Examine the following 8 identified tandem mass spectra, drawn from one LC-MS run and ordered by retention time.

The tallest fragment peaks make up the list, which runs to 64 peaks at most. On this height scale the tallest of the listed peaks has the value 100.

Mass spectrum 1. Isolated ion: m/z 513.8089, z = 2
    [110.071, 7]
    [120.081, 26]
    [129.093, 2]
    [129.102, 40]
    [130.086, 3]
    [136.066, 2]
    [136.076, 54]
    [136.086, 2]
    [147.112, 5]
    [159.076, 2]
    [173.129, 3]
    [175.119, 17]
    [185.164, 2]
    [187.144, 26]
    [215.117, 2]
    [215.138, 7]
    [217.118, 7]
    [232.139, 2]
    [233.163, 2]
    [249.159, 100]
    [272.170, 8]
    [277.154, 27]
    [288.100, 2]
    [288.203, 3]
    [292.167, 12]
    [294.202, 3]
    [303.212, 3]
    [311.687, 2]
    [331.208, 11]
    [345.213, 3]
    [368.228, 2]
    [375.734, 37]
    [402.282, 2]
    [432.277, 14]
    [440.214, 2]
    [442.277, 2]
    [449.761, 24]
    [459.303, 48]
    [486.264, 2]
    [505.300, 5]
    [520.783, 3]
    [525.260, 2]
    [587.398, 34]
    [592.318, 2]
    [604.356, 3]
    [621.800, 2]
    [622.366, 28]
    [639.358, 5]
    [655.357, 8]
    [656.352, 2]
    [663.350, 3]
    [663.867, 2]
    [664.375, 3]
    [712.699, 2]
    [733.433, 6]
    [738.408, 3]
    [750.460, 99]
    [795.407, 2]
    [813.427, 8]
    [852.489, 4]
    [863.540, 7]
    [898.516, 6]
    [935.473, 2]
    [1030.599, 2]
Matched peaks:
129.10 → y1-H2O
130.09 → y1-NH3
136.08 → imm. Y
147.11 → y1
249.16 → a2
277.15 → b2
292.17 → YK internal
294.20 → y5 2+
303.21 → y2
375.73 → y6 2+
402.28 → y3
432.28 → y7 2+
440.21 → b3
442.28 → y4-NH3
459.30 → y4
505.30 → parent-NH3 2+
587.40 → y5
733.43 → y6-NH3
750.46 → y6
863.54 → y7
Leading candidate: YIYKGVRK
Conf.: 99%
Calculated mass: 1025.6022 Da
Protein: WD repeat-containing protein 20 (WDR20, Q8TBZ3)

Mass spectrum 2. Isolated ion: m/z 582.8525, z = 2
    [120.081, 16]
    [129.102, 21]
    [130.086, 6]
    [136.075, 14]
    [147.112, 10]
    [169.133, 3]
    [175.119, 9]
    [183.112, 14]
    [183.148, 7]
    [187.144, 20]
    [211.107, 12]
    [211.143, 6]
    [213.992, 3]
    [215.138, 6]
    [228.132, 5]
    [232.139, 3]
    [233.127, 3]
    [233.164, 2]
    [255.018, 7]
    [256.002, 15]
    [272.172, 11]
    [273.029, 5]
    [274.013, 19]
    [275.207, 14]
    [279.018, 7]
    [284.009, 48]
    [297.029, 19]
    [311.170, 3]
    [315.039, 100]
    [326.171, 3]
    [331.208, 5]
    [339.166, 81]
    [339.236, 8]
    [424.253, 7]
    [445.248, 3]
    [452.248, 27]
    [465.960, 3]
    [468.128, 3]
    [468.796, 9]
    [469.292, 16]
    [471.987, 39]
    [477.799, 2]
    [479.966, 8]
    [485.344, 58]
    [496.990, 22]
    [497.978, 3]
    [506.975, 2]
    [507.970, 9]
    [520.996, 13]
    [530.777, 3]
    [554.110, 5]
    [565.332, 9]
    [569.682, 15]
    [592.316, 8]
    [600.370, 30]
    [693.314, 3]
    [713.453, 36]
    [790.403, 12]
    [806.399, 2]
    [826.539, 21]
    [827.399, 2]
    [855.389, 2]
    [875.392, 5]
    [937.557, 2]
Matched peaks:
129.10 → y1-H2O
130.09 → y1-NH3
147.11 → y1
183.11 → a2
211.11 → b2
275.21 → y2
311.17 → a3
326.17 → IDP internal
339.17 → b3
339.24 → PIK internal
424.25 → a4
452.25 → b4
468.80 → y8-H2O 2+
469.29 → y8-NH3 2+
477.80 → y8 2+
485.34 → y4
565.33 → b5
600.37 → y5
713.45 → y6
826.54 → y7
Leading candidate: [-17.0265]-QVQLIDPIKK
Conf.: 99%
Calculated mass: 1163.6914 Da
Protein: WD repeat-containing protein 20 (WDR20, Q8TBZ3)

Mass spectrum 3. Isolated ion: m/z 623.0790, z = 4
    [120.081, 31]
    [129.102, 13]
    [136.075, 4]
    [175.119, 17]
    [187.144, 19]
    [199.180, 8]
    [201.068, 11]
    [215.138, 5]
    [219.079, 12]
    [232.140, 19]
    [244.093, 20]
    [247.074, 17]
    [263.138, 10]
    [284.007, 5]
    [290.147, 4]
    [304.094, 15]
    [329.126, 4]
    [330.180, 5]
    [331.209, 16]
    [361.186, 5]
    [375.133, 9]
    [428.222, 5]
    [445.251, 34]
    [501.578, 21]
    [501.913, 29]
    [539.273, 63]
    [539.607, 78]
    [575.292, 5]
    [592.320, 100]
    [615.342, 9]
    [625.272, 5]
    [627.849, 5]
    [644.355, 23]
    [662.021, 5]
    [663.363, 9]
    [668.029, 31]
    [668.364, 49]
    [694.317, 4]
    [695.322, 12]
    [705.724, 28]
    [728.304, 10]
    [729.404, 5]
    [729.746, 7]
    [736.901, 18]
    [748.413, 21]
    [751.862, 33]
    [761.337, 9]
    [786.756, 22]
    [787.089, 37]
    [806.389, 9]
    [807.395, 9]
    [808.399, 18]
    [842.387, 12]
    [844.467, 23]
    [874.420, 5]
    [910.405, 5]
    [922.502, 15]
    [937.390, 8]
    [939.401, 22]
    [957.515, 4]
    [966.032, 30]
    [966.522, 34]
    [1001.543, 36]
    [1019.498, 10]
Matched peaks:
120.08 → imm. F
175.12 → y1
219.08 → a2
244.09 → DGA internal
247.07 → b2
304.09 → b3
375.13 → b4
615.34 → y16 3+
627.85 → y10 2+
644.36 → y17 3+
663.36 → y11 2+
668.03 → y18 3+
668.36 → y18 3+ M+1
705.72 → y19 3+
729.40 → y20 3+
736.90 → y12 2+
748.41 → y21 3+
786.76 → y22 3+
787.09 → y22 3+ M+1
844.47 → y14 2+
922.50 → y16 2+
957.52 → y17-NH3 2+
966.03 → y17 2+
1001.54 → y18 2+
Leading candidate: MDGAIASGVSKFATLSLHDRKER
Conf.: 99%
Calculated mass: 2488.2856 Da
Protein: WD repeat-containing protein 20 (WDR20, Q8TBZ3)

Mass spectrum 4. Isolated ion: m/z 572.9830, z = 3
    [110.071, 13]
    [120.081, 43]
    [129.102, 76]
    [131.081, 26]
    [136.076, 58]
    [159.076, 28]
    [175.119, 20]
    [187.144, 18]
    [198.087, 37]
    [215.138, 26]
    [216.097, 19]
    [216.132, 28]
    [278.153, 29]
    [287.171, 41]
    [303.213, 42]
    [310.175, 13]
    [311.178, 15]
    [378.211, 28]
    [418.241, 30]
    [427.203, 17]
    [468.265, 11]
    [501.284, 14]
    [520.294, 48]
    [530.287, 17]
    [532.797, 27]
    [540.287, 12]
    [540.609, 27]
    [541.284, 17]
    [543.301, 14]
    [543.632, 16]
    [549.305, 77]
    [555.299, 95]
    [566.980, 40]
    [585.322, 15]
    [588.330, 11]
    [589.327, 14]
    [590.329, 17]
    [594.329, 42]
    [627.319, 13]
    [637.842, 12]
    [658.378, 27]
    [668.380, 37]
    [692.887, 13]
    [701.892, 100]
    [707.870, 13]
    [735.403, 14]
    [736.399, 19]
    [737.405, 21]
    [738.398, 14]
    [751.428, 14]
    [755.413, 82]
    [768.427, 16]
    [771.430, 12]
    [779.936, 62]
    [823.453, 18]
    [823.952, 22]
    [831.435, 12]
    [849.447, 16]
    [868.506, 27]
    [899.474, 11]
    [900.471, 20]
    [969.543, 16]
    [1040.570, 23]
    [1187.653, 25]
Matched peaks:
110.07 → imm. H
120.08 → imm. F
129.10 → y1-H2O
131.08 → a2
159.08 → b2
187.14 → TL-CO internal
198.09 → b3-H2O
215.14 → TL internal
216.10 → b3
216.13 → SK internal
278.15 → y4 2+
303.21 → y2
378.21 → y6 2+
418.24 → y3
501.28 → y13 3+
520.29 → y14 3+
530.29 → b6
549.31 → y15 3+
555.30 → y4
566.98 → parent-H2O 3+
585.32 → y10-H2O 2+
594.33 → y10 2+
658.38 → y11 2+
668.38 → y5
692.89 → y12-H2O 2+
701.89 → y12 2+
707.87 → b14 2+
737.41 → y6-H2O
751.43 → y13 2+
755.41 → y6
771.43 → y14-NH3 2+
779.94 → y14 2+
823.45 → y15 2+
823.95 → y15 2+ M+1
831.44 → b9-H2O
849.45 → b9
868.51 → y7
969.54 → y8
1187.65 → y10
Leading candidate: ASGVSKFATLSLHDRK
Conf.: 99%
Calculated mass: 1715.9319 Da
Protein: WD repeat-containing protein 20 (WDR20, Q8TBZ3)

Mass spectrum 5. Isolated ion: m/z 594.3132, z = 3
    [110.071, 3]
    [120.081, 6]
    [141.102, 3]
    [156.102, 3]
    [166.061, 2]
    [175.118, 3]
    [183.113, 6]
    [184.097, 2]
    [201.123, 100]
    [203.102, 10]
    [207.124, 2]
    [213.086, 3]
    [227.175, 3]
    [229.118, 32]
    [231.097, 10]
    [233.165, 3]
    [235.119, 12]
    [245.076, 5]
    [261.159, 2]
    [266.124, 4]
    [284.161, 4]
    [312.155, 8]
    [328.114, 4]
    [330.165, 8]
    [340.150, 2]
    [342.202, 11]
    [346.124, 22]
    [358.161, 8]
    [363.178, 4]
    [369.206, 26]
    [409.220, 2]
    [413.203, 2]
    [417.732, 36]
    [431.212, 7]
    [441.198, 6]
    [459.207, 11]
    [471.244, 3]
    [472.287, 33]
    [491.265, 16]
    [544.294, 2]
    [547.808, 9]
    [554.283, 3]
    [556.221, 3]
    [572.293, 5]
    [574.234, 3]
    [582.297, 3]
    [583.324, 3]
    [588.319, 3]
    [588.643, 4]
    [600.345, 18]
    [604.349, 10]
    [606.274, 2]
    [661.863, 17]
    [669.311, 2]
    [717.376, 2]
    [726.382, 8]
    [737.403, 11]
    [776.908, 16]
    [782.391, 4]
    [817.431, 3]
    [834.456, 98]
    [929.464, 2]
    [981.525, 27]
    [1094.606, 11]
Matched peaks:
110.07 → imm. H
120.08 → imm. F
175.12 → y1
201.12 → a2
203.10 → TE-CO internal
207.12 → PH-CO internal
213.09 → TE-H2O internal
227.18 → IL internal
229.12 → b2
231.10 → TE internal
233.17 → LF-CO internal
235.12 → PH internal
245.08 → ED internal
261.16 → LF internal
266.12 → HQ internal
312.16 → b3-H2O
328.11 → TED-H2O internal
330.17 → b3
340.15 → EDI-H2O internal
342.20 → DIL internal
346.12 → TED internal
358.16 → EDI internal
363.18 → PHQ internal
369.21 → y6 2+
409.22 → y7-NH3 2+
417.73 → y7 2+
431.21 → a4
441.20 → b4-H2O
459.21 → b4
471.24 → EDIL internal
472.29 → y4
491.27 → y8 2+
547.81 → y9 2+
556.22 → b5-H2O
574.23 → b5
583.32 → y5-NH3
600.35 → y5
604.35 → y10 2+
661.86 → y11 2+
669.31 → b6-H2O
717.38 → y12-H2O 2+
726.38 → y12 2+
737.40 → y6
776.91 → y13 2+
782.39 → b7-H2O
817.43 → y7-NH3
834.46 → y7
929.46 → b8-H2O
981.53 → y8
1094.61 → y9
Leading candidate: DLTEDILFPHQPLSR
Conf.: 99%
Calculated mass: 1779.9155 Da
Protein: WD repeat-containing protein 20 (WDR20, Q8TBZ3)

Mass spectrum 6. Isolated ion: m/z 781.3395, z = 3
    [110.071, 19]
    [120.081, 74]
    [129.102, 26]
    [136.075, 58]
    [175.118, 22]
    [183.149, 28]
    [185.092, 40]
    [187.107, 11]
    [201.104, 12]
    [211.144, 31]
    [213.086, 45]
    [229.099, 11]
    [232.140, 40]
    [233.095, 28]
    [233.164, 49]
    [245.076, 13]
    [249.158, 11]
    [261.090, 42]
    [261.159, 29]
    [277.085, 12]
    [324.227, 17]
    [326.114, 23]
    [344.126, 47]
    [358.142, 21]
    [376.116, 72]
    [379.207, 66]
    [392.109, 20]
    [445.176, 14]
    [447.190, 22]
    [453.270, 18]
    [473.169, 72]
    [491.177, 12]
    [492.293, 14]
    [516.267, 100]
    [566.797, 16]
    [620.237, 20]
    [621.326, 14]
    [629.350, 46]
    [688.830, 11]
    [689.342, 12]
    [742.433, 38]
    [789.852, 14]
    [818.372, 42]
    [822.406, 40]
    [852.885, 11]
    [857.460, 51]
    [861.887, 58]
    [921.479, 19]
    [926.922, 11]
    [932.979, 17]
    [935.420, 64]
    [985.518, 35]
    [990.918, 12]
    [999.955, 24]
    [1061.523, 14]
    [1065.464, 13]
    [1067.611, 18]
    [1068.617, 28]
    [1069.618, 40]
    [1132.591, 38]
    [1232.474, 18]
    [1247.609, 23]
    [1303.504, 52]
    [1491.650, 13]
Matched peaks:
110.07 → imm. H
120.08 → imm. F
175.12 → y1
185.09 → a2
201.10 → PM-CO internal
213.09 → b2
229.10 → PM internal
232.14 → y2
233.10 → ME-CO internal
245.08 → DE internal
261.09 → ME internal
326.11 → b3-H2O
344.13 → b3
358.14 → PME internal
379.21 → y3
445.18 → a4
473.17 → b4
516.27 → y4
566.80 → y9 2+
620.24 → b5
629.35 → y5
688.83 → y11 2+
742.43 → y6
818.37 → y14 2+
852.89 → y15-H2O 2+
857.46 → y7
861.89 → y15 2+
935.42 → y16 2+
985.52 → y8
1065.46 → y18 2+
1132.59 → y9
1247.61 → y10
Leading candidate: DPMEFSGSDEDFQDLLHFGR
Conf.: 99%
Calculated mass: 2340.9957 Da
Protein: WD repeat-containing protein 20 (WDR20, Q8TBZ3)

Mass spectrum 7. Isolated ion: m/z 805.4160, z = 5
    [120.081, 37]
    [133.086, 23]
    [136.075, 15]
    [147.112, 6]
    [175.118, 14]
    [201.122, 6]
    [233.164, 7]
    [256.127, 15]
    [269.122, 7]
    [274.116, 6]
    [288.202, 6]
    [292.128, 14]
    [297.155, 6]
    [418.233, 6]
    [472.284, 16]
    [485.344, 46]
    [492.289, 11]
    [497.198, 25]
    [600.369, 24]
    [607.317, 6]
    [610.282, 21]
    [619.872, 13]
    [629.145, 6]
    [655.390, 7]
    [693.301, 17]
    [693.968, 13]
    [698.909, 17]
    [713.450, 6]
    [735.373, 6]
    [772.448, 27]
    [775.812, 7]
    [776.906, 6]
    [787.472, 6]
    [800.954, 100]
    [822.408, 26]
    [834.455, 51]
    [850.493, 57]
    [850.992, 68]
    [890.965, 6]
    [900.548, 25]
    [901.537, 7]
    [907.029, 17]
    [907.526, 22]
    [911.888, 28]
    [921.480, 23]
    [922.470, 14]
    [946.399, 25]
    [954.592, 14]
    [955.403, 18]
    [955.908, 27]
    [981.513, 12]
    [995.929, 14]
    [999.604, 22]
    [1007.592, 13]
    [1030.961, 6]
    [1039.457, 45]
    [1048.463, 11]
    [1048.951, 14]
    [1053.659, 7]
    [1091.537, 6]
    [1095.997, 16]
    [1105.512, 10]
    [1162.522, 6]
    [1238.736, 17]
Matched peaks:
120.08 → imm. F
147.11 → y1
274.12 → GFS-H2O internal
292.13 → GFS internal
485.34 → y4
600.37 → y5
619.87 → y11 2+
655.39 → y12 2+
698.91 → y13 2+
713.45 → y6
772.45 → y14 2+
800.95 → y15 2+
850.49 → y16 2+
850.99 → y16 2+ M+1
907.03 → y17 2+
907.53 → y17 2+ M+1
954.59 → y8
1053.66 → y9
1238.74 → y11
Leading candidate: TQPTC[+57.0215]HDFNHLTATAESVSLLVGFSAGQVQLIDPIKK
Conf.: 90%
Calculated mass: 4022.0572 Da
Protein: WD repeat-containing protein 20 (WDR20, Q8TBZ3)

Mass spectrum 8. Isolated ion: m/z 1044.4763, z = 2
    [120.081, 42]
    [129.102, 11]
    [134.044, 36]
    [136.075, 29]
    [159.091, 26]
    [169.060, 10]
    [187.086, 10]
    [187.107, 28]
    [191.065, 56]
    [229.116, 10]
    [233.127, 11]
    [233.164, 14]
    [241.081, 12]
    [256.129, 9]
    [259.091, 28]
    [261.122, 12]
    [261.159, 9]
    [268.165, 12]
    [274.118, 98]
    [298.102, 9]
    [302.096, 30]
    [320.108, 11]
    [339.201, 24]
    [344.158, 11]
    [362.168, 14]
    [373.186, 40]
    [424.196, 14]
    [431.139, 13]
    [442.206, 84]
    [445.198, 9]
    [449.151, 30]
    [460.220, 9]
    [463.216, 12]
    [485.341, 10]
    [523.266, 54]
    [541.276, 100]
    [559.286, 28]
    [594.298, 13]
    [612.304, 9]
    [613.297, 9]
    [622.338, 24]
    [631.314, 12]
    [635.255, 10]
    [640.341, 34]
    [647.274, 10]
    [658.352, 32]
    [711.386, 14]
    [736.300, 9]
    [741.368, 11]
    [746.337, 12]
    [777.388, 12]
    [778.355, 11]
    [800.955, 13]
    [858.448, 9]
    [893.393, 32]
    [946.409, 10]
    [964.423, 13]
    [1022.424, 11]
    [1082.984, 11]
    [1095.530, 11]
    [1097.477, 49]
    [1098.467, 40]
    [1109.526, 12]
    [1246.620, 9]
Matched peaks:
120.08 → imm. F
134.04 → y1
136.08 → imm. Y
159.09 → imm. W
187.11 → VS internal
191.07 → y2
229.12 → VE internal
233.13 → PY-CO internal
241.08 → EE-H2O internal
259.09 → EE internal
261.12 → PY internal
274.12 → b2
302.10 → y3-H2O
320.11 → y3
344.16 → PYT-H2O internal
362.17 → PYT internal
373.19 → b3
431.14 → y4-H2O
442.21 → b4-H2O
449.15 → y4
460.22 → b4
463.22 → PYTT internal
541.28 → b5-H2O
559.29 → b5
635.26 → y6
640.34 → b6-H2O
658.35 → b6
711.39 → b7-H2O
736.30 → y7
858.45 → b8-H2O
Leading candidate: SWVSVVAFDPYTTSVEEGD
Conf.: 99%
Calculated mass: 2086.9371 Da
Protein: WD repeat-containing protein 20 (WDR20, Q8TBZ3)

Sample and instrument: The sample derives from Homo sapiens. Fragmentation by HCD.